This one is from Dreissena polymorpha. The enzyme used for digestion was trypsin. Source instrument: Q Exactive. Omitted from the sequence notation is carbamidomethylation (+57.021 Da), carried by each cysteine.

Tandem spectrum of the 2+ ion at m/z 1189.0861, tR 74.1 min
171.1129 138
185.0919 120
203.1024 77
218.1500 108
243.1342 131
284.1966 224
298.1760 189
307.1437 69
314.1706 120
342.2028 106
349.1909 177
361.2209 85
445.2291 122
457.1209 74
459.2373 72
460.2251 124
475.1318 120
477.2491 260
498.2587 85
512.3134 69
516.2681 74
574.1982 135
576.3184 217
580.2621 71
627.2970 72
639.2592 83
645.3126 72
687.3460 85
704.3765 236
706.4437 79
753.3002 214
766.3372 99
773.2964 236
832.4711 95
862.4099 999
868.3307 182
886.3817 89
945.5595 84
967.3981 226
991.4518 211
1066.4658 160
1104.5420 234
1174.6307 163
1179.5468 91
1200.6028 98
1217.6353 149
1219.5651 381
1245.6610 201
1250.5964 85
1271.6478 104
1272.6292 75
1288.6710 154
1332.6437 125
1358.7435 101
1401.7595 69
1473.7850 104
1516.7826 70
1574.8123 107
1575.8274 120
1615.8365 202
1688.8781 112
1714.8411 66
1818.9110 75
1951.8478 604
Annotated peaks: 218.1500 -> y2 | 203.1024 -> b2 | 445.2291 -> b4 | 516.2681 -> b5 | 645.3126 -> b6 | 1200.6028 -> y10-18 | 1271.6478 -> y11-18 | 1272.6292 -> y11-17 | 1714.8411 -> y15-18 | 185.0919 -> b2-18 | 298.1760 -> b3-18 | 498.2587 -> b5-18 | 627.2970 -> b6-18
Interpretation: TTLEAENTDLANDLK[Formyl]QVQM[Oxidation]AK
How sure: very low, 30%
Precursor neutral mass: 2376.158 Da